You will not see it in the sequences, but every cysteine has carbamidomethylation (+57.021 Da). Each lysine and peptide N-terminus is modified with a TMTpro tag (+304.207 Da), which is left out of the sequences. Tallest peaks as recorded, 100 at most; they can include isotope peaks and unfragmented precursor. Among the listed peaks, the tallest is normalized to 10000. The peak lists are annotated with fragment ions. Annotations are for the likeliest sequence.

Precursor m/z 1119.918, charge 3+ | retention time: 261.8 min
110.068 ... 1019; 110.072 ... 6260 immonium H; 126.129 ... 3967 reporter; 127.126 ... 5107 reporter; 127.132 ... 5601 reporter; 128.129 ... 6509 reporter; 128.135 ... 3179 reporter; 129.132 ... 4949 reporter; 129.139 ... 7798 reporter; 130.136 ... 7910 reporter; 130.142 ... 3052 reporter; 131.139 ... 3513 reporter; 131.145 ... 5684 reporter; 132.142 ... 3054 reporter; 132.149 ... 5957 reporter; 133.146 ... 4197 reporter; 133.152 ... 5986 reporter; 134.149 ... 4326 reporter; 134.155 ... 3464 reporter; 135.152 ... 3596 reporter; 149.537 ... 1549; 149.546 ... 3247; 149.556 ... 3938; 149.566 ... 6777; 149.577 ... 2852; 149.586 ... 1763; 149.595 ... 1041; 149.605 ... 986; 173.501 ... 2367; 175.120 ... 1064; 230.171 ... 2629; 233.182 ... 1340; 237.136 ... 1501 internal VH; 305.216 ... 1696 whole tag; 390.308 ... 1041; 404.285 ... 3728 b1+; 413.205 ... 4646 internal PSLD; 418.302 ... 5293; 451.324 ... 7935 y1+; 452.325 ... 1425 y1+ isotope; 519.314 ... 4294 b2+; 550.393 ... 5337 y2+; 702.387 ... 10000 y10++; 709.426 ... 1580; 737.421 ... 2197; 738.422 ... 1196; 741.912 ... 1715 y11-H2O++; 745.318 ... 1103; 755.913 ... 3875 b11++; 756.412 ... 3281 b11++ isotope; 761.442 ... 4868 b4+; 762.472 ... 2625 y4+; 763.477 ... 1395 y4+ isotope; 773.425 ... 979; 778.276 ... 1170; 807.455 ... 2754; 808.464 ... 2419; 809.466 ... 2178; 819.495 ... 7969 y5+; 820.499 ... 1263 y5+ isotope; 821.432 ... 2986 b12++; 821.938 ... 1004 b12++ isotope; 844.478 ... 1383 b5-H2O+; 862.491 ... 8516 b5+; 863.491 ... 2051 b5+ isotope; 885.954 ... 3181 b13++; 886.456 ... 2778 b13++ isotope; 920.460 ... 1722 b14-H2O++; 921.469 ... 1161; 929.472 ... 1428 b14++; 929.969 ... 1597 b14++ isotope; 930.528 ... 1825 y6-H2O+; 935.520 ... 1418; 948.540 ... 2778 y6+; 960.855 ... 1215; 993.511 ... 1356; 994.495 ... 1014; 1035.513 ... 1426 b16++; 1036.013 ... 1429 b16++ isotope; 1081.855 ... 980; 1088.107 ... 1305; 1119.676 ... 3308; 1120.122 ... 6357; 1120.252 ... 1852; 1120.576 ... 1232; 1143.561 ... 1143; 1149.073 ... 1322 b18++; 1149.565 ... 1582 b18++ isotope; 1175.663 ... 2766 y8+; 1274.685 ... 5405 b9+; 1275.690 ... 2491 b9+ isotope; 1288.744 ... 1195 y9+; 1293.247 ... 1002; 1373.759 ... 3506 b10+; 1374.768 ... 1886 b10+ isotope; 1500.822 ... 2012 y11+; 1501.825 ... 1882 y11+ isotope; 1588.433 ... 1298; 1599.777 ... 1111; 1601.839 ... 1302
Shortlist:
#1 VDLETPSLDVHMESPDINIEGPDVK (near certain, 99%)
Modified residues: only the fixed ones; Share of listed intensity explained: 73%; Cleavages seen: 19 of 24; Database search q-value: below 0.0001; From protein: AHNAK nucleoprotein (Ahnak, E9Q616); Observed mass: 3356.732 Da

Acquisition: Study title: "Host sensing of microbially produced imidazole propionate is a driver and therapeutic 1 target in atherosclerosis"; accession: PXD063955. The sample material stems from Mus musculus. enzyme=trypsin. Data were collected with HCD fragmentation on Orbitrap Fusion.